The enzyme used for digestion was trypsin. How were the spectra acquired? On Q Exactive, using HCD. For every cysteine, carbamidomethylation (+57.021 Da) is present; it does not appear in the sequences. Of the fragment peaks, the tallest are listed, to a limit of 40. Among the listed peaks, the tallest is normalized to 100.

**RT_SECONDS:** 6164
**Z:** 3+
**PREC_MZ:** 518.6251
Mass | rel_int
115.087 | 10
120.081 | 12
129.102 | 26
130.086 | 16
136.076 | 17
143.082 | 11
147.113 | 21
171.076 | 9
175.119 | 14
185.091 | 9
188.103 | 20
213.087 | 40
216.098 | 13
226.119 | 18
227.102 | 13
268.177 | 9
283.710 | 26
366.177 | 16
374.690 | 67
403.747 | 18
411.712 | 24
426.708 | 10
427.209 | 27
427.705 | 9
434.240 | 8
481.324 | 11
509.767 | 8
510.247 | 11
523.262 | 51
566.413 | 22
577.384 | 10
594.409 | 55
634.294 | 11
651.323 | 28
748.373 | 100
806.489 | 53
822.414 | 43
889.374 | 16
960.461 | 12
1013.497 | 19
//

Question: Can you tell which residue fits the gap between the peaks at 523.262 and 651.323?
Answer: gap=128.061; residue=glutamine (Q); residue mass=128.059

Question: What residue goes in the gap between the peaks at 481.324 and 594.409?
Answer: Subtraction gives 113.085, which matches the residue mass of leucine or isoleucine (L/I) (113.084).

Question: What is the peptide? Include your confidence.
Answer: KRPVLPDPQFNSR 0.99

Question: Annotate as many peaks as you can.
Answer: 120.081: immonium F | 175.119: y1 | 185.091: internal PD-28 | 213.087: internal PD | 226.119: internal PQ | 268.177: b2-17 | 366.177: y6-17^2 | 374.690: y6^2 | 403.747: b7^2 | 481.324: b4 | 523.262: y4 | 566.413: a5 | 577.384: b5-17 | 594.409: b5 | 634.294: y5-17 | 651.323: y5 | 748.373: y6 | 806.489: b7 | 960.461: y8

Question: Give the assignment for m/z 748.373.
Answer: The annotation at m/z 748.373 is y6, which stands for the last 6 residues (PQFNSR), charge 1+.

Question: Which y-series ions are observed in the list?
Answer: y1, y4, y5, y6 and y8.

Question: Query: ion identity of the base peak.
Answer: It is y6 at m/z 748.373: the last 6 residues (PQFNSR), charge 1+.